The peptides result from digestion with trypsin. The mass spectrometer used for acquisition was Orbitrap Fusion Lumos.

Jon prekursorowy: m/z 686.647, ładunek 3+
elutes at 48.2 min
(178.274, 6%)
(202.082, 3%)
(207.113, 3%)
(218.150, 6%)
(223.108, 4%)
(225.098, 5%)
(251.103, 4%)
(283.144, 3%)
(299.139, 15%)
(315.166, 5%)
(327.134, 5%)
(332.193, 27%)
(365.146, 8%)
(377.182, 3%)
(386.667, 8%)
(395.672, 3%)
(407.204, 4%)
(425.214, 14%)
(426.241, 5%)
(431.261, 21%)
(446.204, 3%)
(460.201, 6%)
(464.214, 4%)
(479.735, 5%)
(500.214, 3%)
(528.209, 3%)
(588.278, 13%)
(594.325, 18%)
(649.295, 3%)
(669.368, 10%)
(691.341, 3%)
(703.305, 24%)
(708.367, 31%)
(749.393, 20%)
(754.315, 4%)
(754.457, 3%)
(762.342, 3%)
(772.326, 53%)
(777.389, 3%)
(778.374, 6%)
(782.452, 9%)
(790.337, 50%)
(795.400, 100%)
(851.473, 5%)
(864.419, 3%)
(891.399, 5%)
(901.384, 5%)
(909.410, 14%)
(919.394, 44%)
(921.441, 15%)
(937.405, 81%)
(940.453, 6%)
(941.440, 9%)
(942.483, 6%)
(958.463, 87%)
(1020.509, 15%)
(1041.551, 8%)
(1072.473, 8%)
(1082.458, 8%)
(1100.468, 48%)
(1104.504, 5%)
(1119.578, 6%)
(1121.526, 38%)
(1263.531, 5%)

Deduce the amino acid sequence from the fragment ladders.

Given a precursor m/z of 686.647 and a charge of 3+, the neutral mass equals 2056.919 Da.

y series, read from the C-terminus, beginning at water plus a proton (19.018):
y2 218.150: +199.132 = a gap (could be A + K, in either order)
y3 332.193: +114.043 = N
y4 431.261: +99.068 = V
y5 594.325: +163.064 = Y
y6 708.367: +114.042 = N
y7 795.400: +87.033 = S
y8 958.463: +163.063 = Y
y9 1121.526: +163.063 = Y
Last y -> MH+ (whole peptide): 936.40 = a gap, not read here

b ions, from the N-terminus, starting at a proton (1.007):
b2 225.098: +224.091 = a gap (could be H + S, in either order)
b4 425.214: +200.116 = a gap (could be L/I + S, or T + V, in either order)
b5 588.278: +163.064 = Y
b6 703.305: +115.027 = D
b7 790.337: +87.032 = S
b8 937.405: +147.068 = F
b9 1100.468: +163.063 = Y
b10 1263.531: +163.063 = Y

These steps get as far as <gap 224.091><gap 200.116>YDSFYYSNYVN<gap 199.132>, leaving the gaps open.

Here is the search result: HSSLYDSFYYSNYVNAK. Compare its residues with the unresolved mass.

224.091 Da is HS, whose residues add up to 224.091.
200.116 Da is SL, whose residues add up to 200.116.
199.132 Da is AK, whose residues add up to 199.132.
Total: 2056.917 Da calculated, 2056.919 Da from the precursor.

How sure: high
Interpreted peaks: 795.400 y7, 958.463 y8, 937.405 b8, 772.326 b7-H2O, 790.337 b7, 1100.468 b9, 919.394 b8-H2O, 1121.526 y9, 708.367 y6, 332.193 y3, 703.305 b6, 431.261 y4, 594.325 y5, 299.139 YY-CO internal, 909.410 a8, 425.214 b4, 588.278 b5, 941.440 y8-NH3, 365.146 YSN internal, 1072.473 a9, 386.667 b7-H2O^2, 1082.458 b9-H2O, 940.453 y8-H2O, 218.150 y2, 778.374 y7-NH3, 460.201 b8-H2O^2, 1104.504 y9-NH3, 315.166 y3-NH3, 225.098 b2, 479.735 y8^2, 327.134 YY internal, 1263.531 b10, 251.103 YS internal, 223.108 YS-CO internal, 407.204 b4-H2O, 464.214 SNYV internal, 395.672 b7^2, 528.209 YYSN internal, 777.389 y7-H2O, 202.082 SN internal, 762.342 a7, 377.182 NYV internal, 691.341 y6-NH3